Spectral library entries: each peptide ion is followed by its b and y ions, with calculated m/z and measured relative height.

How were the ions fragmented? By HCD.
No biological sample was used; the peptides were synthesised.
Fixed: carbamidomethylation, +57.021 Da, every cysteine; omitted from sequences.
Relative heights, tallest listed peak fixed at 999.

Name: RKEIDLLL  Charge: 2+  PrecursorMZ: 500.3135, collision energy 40
132.102	100	y1+
245.186	70	y2+
264.169	10	b4++
285.203	20	b2+
321.682	100	b5++
378.224	90	b6++
414.246	70	b3+
527.330	120	b4+
642.357	999	b5+
755.441	450	b6+
868.525	50	b7+

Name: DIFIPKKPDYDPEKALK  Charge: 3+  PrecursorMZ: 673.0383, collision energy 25
147.113	55	y1+
229.118	222	b2+
376.187	444	b3+
489.271	55	b4+
652.348	55	y11++
666.845	222	b11++
685.424	166	y6+
764.922	999	y13++
821.464	222	y14++
894.998	389	y15++
1175.594	55	y10+

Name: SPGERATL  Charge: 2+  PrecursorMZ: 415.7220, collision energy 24
132.102	50	y1+
185.092	130	b2+
233.150	30	y2+
242.114	20	b3+
323.680	20	y6++
350.175	100	b7++
371.156	10	b4+
372.206	999	y7++
460.288	30	y4+
589.330	50	y5+
598.294	30	b6+
646.352	579	y6+
699.342	70	b7+
743.405	60	y7+

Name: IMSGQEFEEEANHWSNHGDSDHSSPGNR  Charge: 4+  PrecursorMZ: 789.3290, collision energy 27
175.119	15	y1+
245.132	224	b2+
332.164	45	b3+
377.683	30	y7++
443.236	45	y4+
478.713	30	y9++
530.268	30	y5+
564.737	30	y11++
617.300	45	y6+
633.266	30	y12++
690.288	30	y13++
701.959	30	y19+++
733.804	60	y14++
744.973	45	y20+++
754.359	75	y7+
787.987	60	y21+++
826.843	60	y15++
837.010	164	y22+++
880.024	194	y23+++
895.373	45	y16++
922.710	45	y24+++
941.717	164	y25+++
952.394	30	y17++
956.418	30	y9+
970.728	999	y26+++
987.913	45	y18++
1014.408	149	y27+++
1052.434	30	y19++
1116.956	45	y20++
1128.466	15	y11+
1181.477	45	y21++
1255.011	45	y22++
1319.532	30	y23++

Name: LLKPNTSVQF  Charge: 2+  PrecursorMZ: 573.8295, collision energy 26
166.086	380	y1+
227.175	230	b2+
294.145	490	y2+
355.270	80	b3+
377.727	120	b7++
393.213	40	y3+
427.261	100	b8++
480.245	20	y4+
491.290	340	b9++
566.366	30	b5+
581.293	10	y5+
667.414	90	b6+
754.446	320	b7+
792.389	300	y7+
853.514	999	b8+
920.484	390	y8+
981.573	400	b9+
1033.568	50	y9+

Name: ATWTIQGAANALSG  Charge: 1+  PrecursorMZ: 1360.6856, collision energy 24
460.219	70	b4+
573.303	80	b5+
660.331	220	y8+
701.362	140	b6+
758.383	100	b7+
788.390	390	y9+
829.420	310	b8+
900.457	280	b9+
901.474	90	y10+
1002.521	40	y11+
1014.500	260	b10+
1085.537	999	b11+
1188.601	70	y12+
1198.621	579	b12+
1285.654	300	b13+

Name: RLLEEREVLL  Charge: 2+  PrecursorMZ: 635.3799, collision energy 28
132.102	120	y1+
245.186	400	y2+
383.277	70	b3+
399.235	340	b6++
463.756	500	b7++
512.319	999	b4+
513.291	440	b8++
569.833	989	b9++
629.398	380	y5+
641.362	440	b5+
758.441	939	y6+
887.483	190	y7+
1000.567	290	y8+
1113.651	490	y9+

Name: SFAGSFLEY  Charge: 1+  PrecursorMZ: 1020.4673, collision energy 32
182.081	67	y1+
235.108	999	b2+
306.145	391	b3+
311.124	149	y2+
363.166	554	b4+
424.208	81	y3+
450.198	283	b5+
571.276	27	y4+
597.267	216	b6+
710.351	95	b7+
839.393	27	b8+

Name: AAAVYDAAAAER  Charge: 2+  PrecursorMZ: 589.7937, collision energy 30
143.081	569	b2+
214.119	529	b3+
304.162	10	y2+
313.187	190	b4+
375.199	140	y3+
433.704	20	y8++
446.236	430	y4+
476.250	20	b5+
483.238	20	y9++
517.273	729	y5+
518.757	30	y10++
554.275	30	y11++
588.310	999	y6+
591.277	90	b6+
662.314	50	b7+
703.337	360	y7+
733.352	20	b8+
866.400	669	y8+
965.469	140	y9+
1036.506	320	y10+
1107.543	20	y11+

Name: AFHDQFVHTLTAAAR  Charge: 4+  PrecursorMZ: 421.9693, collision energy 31
159.100	70	y3++
175.119	340	y1+
194.619	30	y4++
219.113	20	b2+
236.103	20	b4++
246.156	559	y2+
317.193	999	y3+
328.156	10	b8+++
356.172	130	b3+
361.838	20	b9+++
388.230	629	y4+
420.738	50	y8++
470.272	10	y9++
471.199	80	b4+
489.278	200	y5+
489.588	40	y13+++
491.730	330	b8++
538.611	30	y14+++
542.254	350	b9++
598.796	60	b10++
602.362	50	y6+
649.320	20	b11++
665.349	30	y12++
703.410	80	y7+
746.326	70	b6+
840.469	20	y8+
845.394	120	b7+
982.453	20	b8+

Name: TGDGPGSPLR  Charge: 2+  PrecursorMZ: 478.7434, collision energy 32
159.076	440	b2+
175.119	140	y1+
274.103	280	b3+
288.203	20	y2+
313.685	609	y6++
331.125	100	b4+
342.195	130	y7++
385.256	509	y3+
472.288	230	y4+
529.309	490	y5+
626.362	909	y6+
683.383	999	y7+
798.410	430	y8+
855.432	230	y9+

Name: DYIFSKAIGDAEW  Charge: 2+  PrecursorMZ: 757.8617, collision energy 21
205.097	999	y1+
279.098	569	b2+
334.140	200	y2+
392.182	500	b3+
405.177	100	y3+
520.204	40	y4+
539.250	130	b4+
555.777	40	b10++
562.275	10	y10++
577.225	360	y5+
591.295	70	b11++
618.817	140	y11++
626.282	70	b5+
690.309	120	y6+
754.377	50	b6+
761.346	60	y7+
825.414	160	b7+
889.441	80	y8+
938.498	539	b8+
976.473	220	y9+
995.520	70	b9+
1110.547	120	b10+
1123.542	410	y10+
1181.584	130	b11+
1236.626	70	y11+
1310.626	350	b12+

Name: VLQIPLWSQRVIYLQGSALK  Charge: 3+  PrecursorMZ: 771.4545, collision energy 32
147.113	60	y1+
213.160	160	b2+
260.197	60	y2+
331.234	30	y3+
341.218	440	b3+
418.266	30	y4+
454.302	30	b4+
475.287	70	y5+
603.346	50	y6+
716.430	40	y7+
717.435	20	b12++
731.922	50	y13++
824.962	70	y14++
879.493	70	y8+
881.504	50	y15++
930.031	999	y16++
986.573	180	y17++
992.578	10	y9+
1050.602	110	y18++
1648.917	10	y14+